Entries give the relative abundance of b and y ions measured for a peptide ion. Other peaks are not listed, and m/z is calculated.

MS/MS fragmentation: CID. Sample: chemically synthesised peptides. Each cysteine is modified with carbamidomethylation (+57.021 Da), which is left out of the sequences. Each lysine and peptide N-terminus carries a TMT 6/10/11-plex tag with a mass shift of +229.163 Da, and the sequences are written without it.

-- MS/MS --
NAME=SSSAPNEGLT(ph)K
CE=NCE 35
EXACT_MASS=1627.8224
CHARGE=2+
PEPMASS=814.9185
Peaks
picco 317.202 int. 500 "b(1)+"
picco 376.276 int. 10000 "y(1)+"
picco 404.234 int. 600 "b(2)+"
picco 485.744 int. 100 "y(6)++"
picco 491.266 int. 2100 "b(3)+"
picco 534.270 int. 1100 "y(7)++"
picco 557.290 int. 600 "y(2)+"
picco 562.303 int. 5698 "b(4)+"
picco 569.789 int. 200 "y(8)++"
picco 613.305 int. 200 "y(9)++"
picco 659.356 int. 700 "b(5)+"
picco 670.374 int. 400 "y(3)+"
picco 727.395 int. 2800 "y(4)+"
picco 773.399 int. 2700 "b(6)+"
picco 856.438 int. 100 "y(5)+"
picco 902.442 int. 5498 "b(7)+"
picco 959.463 int. 800 "b(8)+"
picco 970.481 int. 1899 "y(6)+"
picco 1067.534 int. 3201 "y(7)+"
picco 1072.547 int. 2400 "b(9)+"
picco 1138.571 int. 900 "y(8)+"
picco 1225.603 int. 500 "y(9)+"
picco 1253.561 int. 600 "b(10)+"
picco 1312.635 int. 400 "y(10)+"

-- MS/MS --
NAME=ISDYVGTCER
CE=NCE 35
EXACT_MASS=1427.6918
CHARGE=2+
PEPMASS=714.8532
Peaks
picco 304.162 int. 100 "y(2)+"
picco 343.254 int. 1100 "b(1)+"
picco 430.286 int. 700 "b(2)+"
picco 464.192 int. 200 "y(3)+"
picco 543.730 int. 200 "y(9)++"
picco 545.313 int. 10000 "b(3)+"
picco 565.240 int. 200 "y(4)+"
picco 622.261 int. 1300 "y(5)+"
picco 708.377 int. 300 "b(4)+"
picco 721.330 int. 300 "y(6)+"
picco 807.445 int. 2200 "b(5)+"
picco 864.466 int. 1000 "b(6)+"
picco 884.393 int. 9702 "y(7)+"
picco 965.514 int. 800 "b(7)+"
picco 999.420 int. 600 "y(8)+"
picco 1086.452 int. 3201 "y(9)+"
picco 1125.545 int. 300 "b(8)+"
picco 1254.587 int. 1200 "b(9)+"

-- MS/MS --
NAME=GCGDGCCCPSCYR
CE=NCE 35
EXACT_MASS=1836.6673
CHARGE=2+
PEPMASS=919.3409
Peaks
picco 287.192 int. 200 "b(1)+"
picco 338.182 int. 200 "y(2)+"
picco 447.222 int. 500 "b(2)+"
picco 498.213 int. 200 "y(3)+"
picco 504.244 int. 500 "b(3)+"
picco 585.245 int. 100 "y(4)+"
picco 619.271 int. 8799 "b(4)+"
picco 676.292 int. 400 "b(5)+"
picco 682.298 int. 1600 "y(5)+"
picco 836.323 int. 700 "b(6)+"
picco 842.328 int. 800 "y(6)+"
picco 996.354 int. 700 "b(7)+"
picco 1002.359 int. 500 "y(7)+"
picco 1156.384 int. 2100 "b(8)+"
picco 1162.390 int. 300 "y(8)+"
picco 1219.411 int. 10000 "y(9)+"
picco 1334.438 int. 200 "y(10)+"
picco 1340.469 int. 400 "b(10)+"
picco 1391.460 int. 500 "y(11)+"
picco 1500.500 int. 300 "b(11)+"
picco 1551.490 int. 300 "y(12)+"
picco 1663.563 int. 500 "b(12)+"

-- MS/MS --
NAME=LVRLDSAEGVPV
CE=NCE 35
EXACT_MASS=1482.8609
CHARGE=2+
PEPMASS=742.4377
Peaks
picco 215.139 int. 600 "y(2)+"
picco 343.254 int. 400 "b(1)+"
picco 442.323 int. 100 "b(2)+"
picco 457.287 int. 200 "b(6)++"
picco 492.806 int. 200 "b(7)++"
picco 557.327 int. 1600 "b(8)++"
picco 571.309 int. 100 "y(6)+"
picco 585.838 int. 3201 "b(9)++"
picco 598.424 int. 100 "b(3)+"
picco 635.372 int. 10000 "b(10)++"
picco 658.341 int. 100 "y(7)+"
picco 683.898 int. 1100 "b(11)++"
picco 711.508 int. 1100 "b(4)+"
picco 826.535 int. 800 "b(5)+"
picco 913.567 int. 200 "b(6)+"
picco 984.604 int. 200 "b(7)+"
picco 1042.553 int. 200 "y(10)+"
picco 1113.646 int. 300 "b(8)+"
picco 1141.621 int. 300 "y(11)+"
picco 1170.668 int. 500 "b(9)+"
picco 1269.736 int. 4199 "b(10)+"

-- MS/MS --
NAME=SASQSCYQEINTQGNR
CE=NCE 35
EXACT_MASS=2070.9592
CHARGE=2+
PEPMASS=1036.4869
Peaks
picco 317.202 int. 1200 "b(1)+"
picco 346.183 int. 700 "y(3)+"
picco 388.239 int. 2200 "b(2)+"
picco 474.242 int. 1100 "y(4)+"
picco 475.271 int. 2100 "b(3)+"
picco 575.290 int. 2900 "y(5)+"
picco 603.330 int. 4399 "b(4)+"
picco 689.333 int. 6602 "y(6)+"
picco 690.362 int. 4399 "b(5)+"
picco 691.810 int. 700 "y(11)++"
picco 802.417 int. 8198 "y(7)+"
picco 850.393 int. 3999 "b(6)+"
picco 878.389 int. 100 "y(15)++"
picco 931.459 int. 5298 "y(8)+"
picco 1013.456 int. 4800 "b(7)+"
picco 1059.518 int. 2800 "y(9)+"
picco 1141.515 int. 6001 "b(8)+"
picco 1222.581 int. 4199 "y(10)+"
picco 1270.557 int. 10000 "b(9)+"
picco 1382.612 int. 3799 "y(11)+"
picco 1383.641 int. 8999 "b(10)+"
picco 1469.644 int. 6201 "y(12)+"
picco 1497.684 int. 2600 "b(11)+"
picco 1597.702 int. 1600 "y(13)+"
picco 1598.732 int. 1801 "b(12)+"
picco 1684.734 int. 3301 "y(14)+"
picco 1726.790 int. 1100 "b(13)+"
picco 1755.771 int. 1801 "y(15)+"
picco 1783.812 int. 400 "b(14)+"
picco 1897.855 int. 2100 "b(15)+"